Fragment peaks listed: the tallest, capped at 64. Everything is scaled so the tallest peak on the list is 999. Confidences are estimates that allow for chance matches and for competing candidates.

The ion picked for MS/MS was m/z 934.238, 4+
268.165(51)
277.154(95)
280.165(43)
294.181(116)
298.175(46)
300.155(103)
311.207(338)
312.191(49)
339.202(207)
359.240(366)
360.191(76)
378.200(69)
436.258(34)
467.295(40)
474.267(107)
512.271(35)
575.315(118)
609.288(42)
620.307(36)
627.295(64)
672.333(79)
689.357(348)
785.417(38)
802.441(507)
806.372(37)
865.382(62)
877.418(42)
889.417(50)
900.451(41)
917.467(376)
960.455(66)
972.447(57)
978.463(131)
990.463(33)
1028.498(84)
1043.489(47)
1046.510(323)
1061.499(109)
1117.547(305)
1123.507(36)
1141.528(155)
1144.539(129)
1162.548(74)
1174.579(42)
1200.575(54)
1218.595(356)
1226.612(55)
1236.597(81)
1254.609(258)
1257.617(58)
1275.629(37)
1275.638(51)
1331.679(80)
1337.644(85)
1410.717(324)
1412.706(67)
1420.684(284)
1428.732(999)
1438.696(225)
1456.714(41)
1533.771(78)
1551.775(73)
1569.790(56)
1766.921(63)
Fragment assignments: y3 = 359.240, y4 = 474.267, y5 = 575.315, y6 = 689.357, y7 = 802.441, y8 = 917.467, y9 = 1046.510, y10 = 1117.547, y11 = 1218.595, y12 = 1331.679, y13 = 1428.732, y17 = 1766.921, b2 = 277.154, b3 = 378.200, b11 = 1141.528, b12 = 1254.609, b14 = 1456.714, b15 = 1569.790, y6-NH3 = 672.333, y7-NH3 = 785.417, y9-H2O = 1028.498, y11-H2O = 1200.575, y13-H2O = 1410.717, b3-H2O = 360.191, b11-H2O = 1123.507, b12-H2O = 1236.597, b13-H2O = 1337.644, b14-H2O = 1438.696, b15-H2O = 1551.775, a12 = 1226.612, internal-VPA = 268.165, internal-PLT-H2O = 294.181, internal-LEG = 300.155, internal-PLT = 312.191, internal-PQL = 339.202, internal-PAGLP = 436.258, internal-PLTAE = 512.271, internal-PLTAED = 627.295
Best match: YLTAGESHGPQLTTILEGVPAGLPLTAEDINTDLAR, 99%
Elemental formula: C164H265N43O56
Backbone bonds with an ion: 18 of 35
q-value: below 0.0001
Protein's organism: Priestia megaterium
Order not fixed by the main ion series: Y1-L2, A4-Q11, L16-V19, P20-L23, L34-R36

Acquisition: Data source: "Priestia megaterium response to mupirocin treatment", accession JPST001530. Origin (species): Priestia megaterium NBRC 15308 = ATCC 14581. Proteolysis: trypsin. Recorded on Q Exactive.